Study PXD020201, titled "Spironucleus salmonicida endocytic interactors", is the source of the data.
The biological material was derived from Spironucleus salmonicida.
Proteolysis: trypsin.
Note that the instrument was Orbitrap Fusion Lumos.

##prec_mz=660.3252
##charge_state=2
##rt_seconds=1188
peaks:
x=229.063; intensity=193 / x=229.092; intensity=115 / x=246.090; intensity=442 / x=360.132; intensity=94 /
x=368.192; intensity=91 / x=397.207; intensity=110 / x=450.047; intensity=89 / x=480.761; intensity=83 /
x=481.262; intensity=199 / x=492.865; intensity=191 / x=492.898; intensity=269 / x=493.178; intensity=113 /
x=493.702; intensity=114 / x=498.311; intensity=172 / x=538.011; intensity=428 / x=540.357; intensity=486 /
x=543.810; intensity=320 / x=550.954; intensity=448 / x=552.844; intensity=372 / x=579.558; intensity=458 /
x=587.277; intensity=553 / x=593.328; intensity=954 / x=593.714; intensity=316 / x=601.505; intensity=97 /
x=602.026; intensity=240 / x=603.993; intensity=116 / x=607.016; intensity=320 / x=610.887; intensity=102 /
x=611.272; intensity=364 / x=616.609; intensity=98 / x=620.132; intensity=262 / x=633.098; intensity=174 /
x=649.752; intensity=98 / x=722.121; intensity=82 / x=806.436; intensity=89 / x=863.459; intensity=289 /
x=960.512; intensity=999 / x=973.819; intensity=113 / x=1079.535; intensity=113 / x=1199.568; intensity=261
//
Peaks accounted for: b2-NH3 at 229.063, b2 at 246.090, b3 at 360.132, internal PGNV at 368.192, y3 at 397.207, y9^2 at 480.761, y5 at 593.328, y7 at 806.436, y8 at 863.459, y9 at 960.512
Suggested sequence: MNNPGNVPVSYK (near certain, 99%)
PTMs: none
Elemental formula: C57H90N16O18S
Monoisotopic mass: 1318.6340 Da
Precursor error: +1.4 ppm
Bond coverage: 6 of 11
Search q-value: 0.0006
Measured neutral mass: 1318.636 Da